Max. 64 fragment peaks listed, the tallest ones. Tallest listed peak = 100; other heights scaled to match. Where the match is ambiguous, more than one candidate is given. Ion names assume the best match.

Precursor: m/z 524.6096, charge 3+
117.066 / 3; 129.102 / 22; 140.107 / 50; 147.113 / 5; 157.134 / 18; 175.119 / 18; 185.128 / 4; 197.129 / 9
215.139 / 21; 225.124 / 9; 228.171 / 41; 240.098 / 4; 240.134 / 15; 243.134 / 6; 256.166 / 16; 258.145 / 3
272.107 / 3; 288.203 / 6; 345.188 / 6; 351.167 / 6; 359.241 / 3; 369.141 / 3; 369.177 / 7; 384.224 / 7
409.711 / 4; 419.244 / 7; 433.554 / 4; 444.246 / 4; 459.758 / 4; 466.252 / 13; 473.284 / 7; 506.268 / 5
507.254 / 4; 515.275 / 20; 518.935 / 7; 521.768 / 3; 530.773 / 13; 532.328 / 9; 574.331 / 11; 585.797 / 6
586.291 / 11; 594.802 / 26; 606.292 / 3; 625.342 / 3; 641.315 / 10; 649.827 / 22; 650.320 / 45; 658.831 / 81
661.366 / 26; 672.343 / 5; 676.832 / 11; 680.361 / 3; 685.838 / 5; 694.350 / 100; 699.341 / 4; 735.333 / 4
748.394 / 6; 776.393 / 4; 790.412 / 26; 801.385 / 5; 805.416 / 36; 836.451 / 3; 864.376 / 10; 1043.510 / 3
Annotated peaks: 157.134 a1+ | 175.119 y1+ | 215.139 internal EL-CO | 225.124 internal EL-H2O | 228.171 a2+ | 243.134 internal EL | 256.166 b2+ | 345.188 y5++ | 384.224 b3+ | 409.711 y6++ | 466.252 y7++ | 518.935 p-NH3+++ | 521.768 y8-H2O++ | 530.773 y8++ | 585.797 y9-H2O++ | 586.291 y9-NH3++ | 594.802 y9++ | 649.827 y10-H2O++ | 650.320 y10-NH3++ | 658.831 y10++ | 672.343 y5-NH3+ | 685.838 y11-NH3++ | 694.350 y11++ | 801.385 y6-NH3+ | 1043.510 y8-NH3+
Assignment: K(+56.03)AQQELEEQTRR
Confidence: 85%
Modifications: propionylation on K1
Calculated monoisotopic mass: 1570.8063 Da
Mass error: +0.4 ppm
Intensity explained: 57%
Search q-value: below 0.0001
Taxon: Homo sapiens
Observed mass: 1570.807 Da

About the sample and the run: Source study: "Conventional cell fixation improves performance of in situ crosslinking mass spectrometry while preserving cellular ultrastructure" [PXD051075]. The study covers Escherichia coli and Homo sapiens. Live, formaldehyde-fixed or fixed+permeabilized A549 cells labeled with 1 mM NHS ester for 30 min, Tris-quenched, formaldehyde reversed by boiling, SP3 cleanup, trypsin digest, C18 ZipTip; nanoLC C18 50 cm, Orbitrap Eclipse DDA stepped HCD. Sample conditions: strain: A549; material: cells; treatment: 4% formaldehyde fixation; dose: 1 mM labeling reagent; time: 30 min labeling; medium: Ham's F-12K with 10% FBS. The protein sample was treated with trypsin for digestion. Mass spectrometer: Orbitrap Eclipse. Fragmentation method: HCD.